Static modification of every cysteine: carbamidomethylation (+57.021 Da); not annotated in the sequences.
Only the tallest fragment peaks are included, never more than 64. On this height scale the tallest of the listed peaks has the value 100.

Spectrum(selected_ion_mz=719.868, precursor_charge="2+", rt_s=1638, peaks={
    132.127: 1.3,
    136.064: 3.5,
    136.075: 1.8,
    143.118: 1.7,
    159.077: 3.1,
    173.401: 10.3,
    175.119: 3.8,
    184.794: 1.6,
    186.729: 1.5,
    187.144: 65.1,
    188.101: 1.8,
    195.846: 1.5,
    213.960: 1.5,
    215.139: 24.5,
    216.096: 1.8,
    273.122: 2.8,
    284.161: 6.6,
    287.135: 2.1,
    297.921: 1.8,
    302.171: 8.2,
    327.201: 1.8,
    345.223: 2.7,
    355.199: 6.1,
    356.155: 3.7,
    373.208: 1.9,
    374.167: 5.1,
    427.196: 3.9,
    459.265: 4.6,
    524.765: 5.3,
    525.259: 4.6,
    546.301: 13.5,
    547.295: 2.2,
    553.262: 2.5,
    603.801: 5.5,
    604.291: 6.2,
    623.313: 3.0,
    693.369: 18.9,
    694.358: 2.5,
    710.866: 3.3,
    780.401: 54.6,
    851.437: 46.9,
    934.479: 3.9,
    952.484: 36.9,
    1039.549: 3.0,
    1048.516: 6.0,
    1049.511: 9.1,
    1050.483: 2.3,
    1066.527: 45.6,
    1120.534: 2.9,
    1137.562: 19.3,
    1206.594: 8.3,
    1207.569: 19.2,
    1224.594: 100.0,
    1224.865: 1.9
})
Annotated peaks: 175.119 [y1] | 345.223 [y3] | 459.265 [y4] | 546.301 [y5] | 693.369 [y6] | 780.401 [y7] | 851.437 [y8] | 952.484 [y9] | 1066.527 [y10] | 1137.562 [y11] | 1224.594 [y12] | 215.139 [b2] | 302.171 [b3] | 373.208 [b4] | 934.479 [y9-H2O] | 1048.516 [y10-H2O] | 524.765 [y10-H2O++] | 525.259 [y10-NH3++] | 1120.534 [y11-NH3] | 1206.594 [y12-H2O] | 1207.569 [y12-NH3] | 603.801 [y12-H2O++] | 604.291 [y12-NH3++] | 284.161 [b3-H2O] | 355.199 [b4-H2O] | 187.144 [a2] | 710.866 [prec-H2O++] | 159.077 [int(SA)] | 188.101 [int(NT-CO)] | 216.096 [int(NT)] | 287.135 [int(ANT)] | 374.167 [int(SANT)]
Proposed sequence: TISANTASFSNGLR
How sure: 0.99
PTMs: none; Formula: C60H99N19O22; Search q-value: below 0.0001; Protein: Uncharacterized protein (FEAC_30370, A0A0D8FPM5); Measured neutral mass: 1437.721 Da; Termini: one end was not made by the enzyme

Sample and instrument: The sample was obtained from Ferrimicrobium acidiphilum DSM 19497. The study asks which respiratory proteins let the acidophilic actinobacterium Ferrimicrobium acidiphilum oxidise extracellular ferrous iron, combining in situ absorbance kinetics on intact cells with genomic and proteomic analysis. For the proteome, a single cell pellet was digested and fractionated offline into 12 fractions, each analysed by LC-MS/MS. Sample conditions: run type: fraction series; strain: DSM 19497; material: cells; fraction: basic reverse phase fraction 09. Protein cleavage by trypsin. The spectra come from Orbitrap Fusion, and fragmentation was by HCD.